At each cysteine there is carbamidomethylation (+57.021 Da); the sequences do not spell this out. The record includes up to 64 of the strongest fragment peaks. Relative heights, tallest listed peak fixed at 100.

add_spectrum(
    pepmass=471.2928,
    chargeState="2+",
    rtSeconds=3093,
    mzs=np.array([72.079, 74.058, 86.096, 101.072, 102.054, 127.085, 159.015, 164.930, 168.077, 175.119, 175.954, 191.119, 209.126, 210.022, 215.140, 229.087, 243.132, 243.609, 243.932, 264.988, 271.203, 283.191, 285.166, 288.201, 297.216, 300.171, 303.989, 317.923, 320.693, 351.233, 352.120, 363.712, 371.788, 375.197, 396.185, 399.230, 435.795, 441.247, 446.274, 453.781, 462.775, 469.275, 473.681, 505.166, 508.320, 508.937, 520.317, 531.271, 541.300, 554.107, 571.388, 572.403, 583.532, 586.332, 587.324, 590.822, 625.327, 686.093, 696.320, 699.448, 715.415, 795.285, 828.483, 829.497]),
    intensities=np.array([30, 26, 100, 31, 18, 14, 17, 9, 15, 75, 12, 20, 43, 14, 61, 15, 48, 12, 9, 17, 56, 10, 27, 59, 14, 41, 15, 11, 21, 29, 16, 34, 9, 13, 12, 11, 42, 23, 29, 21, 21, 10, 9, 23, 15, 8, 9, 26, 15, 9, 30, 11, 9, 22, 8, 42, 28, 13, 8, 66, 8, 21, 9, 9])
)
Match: LEQGLILR
Posterior probability: 0.99
Next best: nothing close
Molecular formula: C42H76N12O12
Calculated monoisotopic mass: 940.5706 Da
Error: +0.5 ppm
Bonds covered: 6 of 7
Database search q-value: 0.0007
From protein: Potassium channel domain-containing protein (HFX_5008, I3R9D6)
Protein positions: 114-121
Precursor neutral mass: 940.571 Da
Order taken from the database: G4-L5
Matched peaks: 86.096 is Imm-L/I; 102.054 is Imm-E; 175.119 is y1; 215.140 is a2; 243.132 is b2; 288.201 is y2; 462.775 is p-NH3^2; 541.300 is b5; 571.388 is y5; 699.448 is y6; 828.483 is y7

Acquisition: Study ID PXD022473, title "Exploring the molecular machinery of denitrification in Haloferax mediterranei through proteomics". Sample: Haloferax mediterranei ATCC 33500. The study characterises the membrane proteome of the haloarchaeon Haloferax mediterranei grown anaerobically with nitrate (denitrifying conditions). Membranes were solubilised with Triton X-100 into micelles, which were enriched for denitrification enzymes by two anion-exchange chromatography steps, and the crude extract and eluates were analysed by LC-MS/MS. Recorded for this sample: strain: R-4 (ATCC 33500); material: membrane fraction (detergent micelles); genotype: wild type; treatment: anaerobic with 50 mM nitrate (denitrifying); time: 6 days anaerobic incubation; medium: 20% salt water with 0.5% yeast extract; extract: Triton X-100 solubilised membrane proteins; method: reversed-phase peptide LC, positive ESI QTOF, Auto MS/MS. The protease here was trypsin. Ions fragmented via CID.